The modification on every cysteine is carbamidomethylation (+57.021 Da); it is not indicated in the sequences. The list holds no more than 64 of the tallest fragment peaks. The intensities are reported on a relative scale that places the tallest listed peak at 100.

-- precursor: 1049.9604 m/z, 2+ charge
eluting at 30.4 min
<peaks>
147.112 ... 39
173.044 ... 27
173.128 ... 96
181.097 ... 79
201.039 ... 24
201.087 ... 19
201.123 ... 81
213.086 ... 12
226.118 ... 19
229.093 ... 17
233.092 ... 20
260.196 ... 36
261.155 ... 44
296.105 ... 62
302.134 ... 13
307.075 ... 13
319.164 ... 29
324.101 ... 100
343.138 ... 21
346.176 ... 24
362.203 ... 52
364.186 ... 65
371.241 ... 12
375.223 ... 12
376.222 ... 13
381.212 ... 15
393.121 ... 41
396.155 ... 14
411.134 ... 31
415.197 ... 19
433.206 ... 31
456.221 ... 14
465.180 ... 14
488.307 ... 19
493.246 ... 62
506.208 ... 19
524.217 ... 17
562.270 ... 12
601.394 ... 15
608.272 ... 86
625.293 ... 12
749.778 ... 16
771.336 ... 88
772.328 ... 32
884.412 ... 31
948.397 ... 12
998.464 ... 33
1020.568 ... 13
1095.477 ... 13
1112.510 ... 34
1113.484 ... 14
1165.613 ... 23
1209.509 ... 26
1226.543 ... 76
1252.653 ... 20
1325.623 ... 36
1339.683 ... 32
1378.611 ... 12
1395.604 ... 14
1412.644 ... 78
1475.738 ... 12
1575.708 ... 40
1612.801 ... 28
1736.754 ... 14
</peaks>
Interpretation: SLYCYSVNNNLYDMTNK
Confidence: 99%
Mods: only the fixed ones
Formula: C90H135N23O31S2
Matched intensity: 65%
Species: Plasmodium falciparum
Neutral mass: 2097.906 Da
Residues the ladder does not order: S1-L2
Fragment matches:
ion	m/z
y(1)	147.112
a(2)	173.128
b(2)	201.123
int NN	229.093
y(2)	261.155
int YC-CO	296.105
int YC	324.101
int NNN	343.138
b(3)-H2O	346.176
y(3)	362.203
b(3)	364.186
int CYS-H2O	393.121
int CYS	411.134
int NNNL	456.221
y(4)	493.246
b(4)-H2O	506.208
b(4)	524.217
y(5)	608.272
y(6)	771.336
y(7)	884.412
y(8)	998.464
y(9)-NH3	1095.477
y(9)	1112.510
y(10)-NH3	1209.509
y(10)	1226.543
y(11)	1325.623
y(12)	1412.644
y(13)	1575.708

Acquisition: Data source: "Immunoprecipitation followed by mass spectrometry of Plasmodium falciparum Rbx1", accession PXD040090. The sample material stems from Plasmodium falciparum 3D7. Sample conditions: treatment: Myc-Trap immunoprecipitation; extract: anti-Myc immunoprecipitate eluate. Proteins were digested with trypsin. Fragment spectra were generated by HCD and measured on Q Exactive HF.